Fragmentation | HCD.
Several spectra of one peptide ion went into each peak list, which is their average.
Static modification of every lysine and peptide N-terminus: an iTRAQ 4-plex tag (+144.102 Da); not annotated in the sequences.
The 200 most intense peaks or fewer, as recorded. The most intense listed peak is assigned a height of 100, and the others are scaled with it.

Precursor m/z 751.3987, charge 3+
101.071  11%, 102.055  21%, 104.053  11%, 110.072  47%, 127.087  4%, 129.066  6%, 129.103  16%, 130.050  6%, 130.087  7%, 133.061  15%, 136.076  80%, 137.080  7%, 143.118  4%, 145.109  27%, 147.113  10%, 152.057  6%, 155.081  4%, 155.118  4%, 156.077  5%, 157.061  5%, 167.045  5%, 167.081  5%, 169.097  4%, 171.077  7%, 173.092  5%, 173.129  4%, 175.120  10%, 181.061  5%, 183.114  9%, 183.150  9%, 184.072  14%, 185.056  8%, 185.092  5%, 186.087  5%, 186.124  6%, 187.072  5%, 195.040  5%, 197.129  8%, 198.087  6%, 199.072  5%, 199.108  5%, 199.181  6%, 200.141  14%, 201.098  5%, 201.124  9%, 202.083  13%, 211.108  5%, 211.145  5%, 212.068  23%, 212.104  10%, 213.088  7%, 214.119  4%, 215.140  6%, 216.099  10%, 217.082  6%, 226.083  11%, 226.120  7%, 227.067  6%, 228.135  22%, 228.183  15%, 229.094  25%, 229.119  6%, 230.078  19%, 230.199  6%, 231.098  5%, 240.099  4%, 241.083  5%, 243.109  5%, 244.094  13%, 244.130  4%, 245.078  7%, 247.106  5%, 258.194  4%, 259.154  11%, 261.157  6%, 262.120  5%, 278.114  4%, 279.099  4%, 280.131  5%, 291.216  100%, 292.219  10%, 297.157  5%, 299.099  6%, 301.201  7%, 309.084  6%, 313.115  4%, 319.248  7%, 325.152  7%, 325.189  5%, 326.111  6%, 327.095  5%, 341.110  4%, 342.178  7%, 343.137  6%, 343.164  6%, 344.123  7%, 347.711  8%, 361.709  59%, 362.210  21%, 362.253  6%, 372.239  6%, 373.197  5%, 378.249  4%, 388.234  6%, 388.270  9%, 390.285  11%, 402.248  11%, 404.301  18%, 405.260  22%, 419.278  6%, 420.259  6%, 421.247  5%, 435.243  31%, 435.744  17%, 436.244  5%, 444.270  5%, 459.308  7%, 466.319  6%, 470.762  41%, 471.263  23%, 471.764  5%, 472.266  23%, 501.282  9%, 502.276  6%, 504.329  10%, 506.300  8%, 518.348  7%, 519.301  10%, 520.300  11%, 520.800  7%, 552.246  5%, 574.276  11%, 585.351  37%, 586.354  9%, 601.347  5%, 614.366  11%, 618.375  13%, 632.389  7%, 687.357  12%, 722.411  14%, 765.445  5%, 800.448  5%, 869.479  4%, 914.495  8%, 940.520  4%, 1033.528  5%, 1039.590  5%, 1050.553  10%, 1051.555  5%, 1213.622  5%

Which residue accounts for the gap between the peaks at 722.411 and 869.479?
Peak-to-peak difference 147.068; matches phenylalanine (F), residue mass 147.068.

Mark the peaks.
291.22 → y1 +K
390.29 → y2 +V
504.33 → y3 +N
618.38 → y4 +N
765.45 → y5 +F
1050.55 → y8 +GNN
1213.62 → y9 +Y
259.15 → b1 +N
373.20 → b2 +N
585.35 → b4 +VL
722.41 → b5 +H
361.71 → b5++
869.48 → b6 +F
435.24 → b6++
940.52 → b7 +A
470.76 → b7++
1039.59 → b8 +V
520.30 → b8++
687.36 → b11++ +YGN
601.35 → y4-NH3
1033.53 → y8-NH3
444.27 → a3
110.07 → imm H
136.08 → imm Y
145.11 → intact tag
137.08 → imm Y isotope
292.22 → y1 isotope
362.21 → b5++ isotope
435.74 → b6++ isotope
436.24 → b6++ 2nd isotope
471.26 → b7++ isotope
471.76 → b7++ 2nd isotope
520.80 → b8++ isotope
586.35 → b4 isotope
1051.56 → y8 isotope

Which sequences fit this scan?
NNVLHFAVYGNNFNNVK
Est. probability: 99%

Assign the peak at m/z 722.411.
For m/z 722.411, the assignment is b5: the first 5 residues (NNVLH), charge 1+.

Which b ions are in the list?
b1, b2, b4, b5, b6, b7, b8 and b11.

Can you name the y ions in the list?
y1, y2, y3, y4, y5, y8 and y9.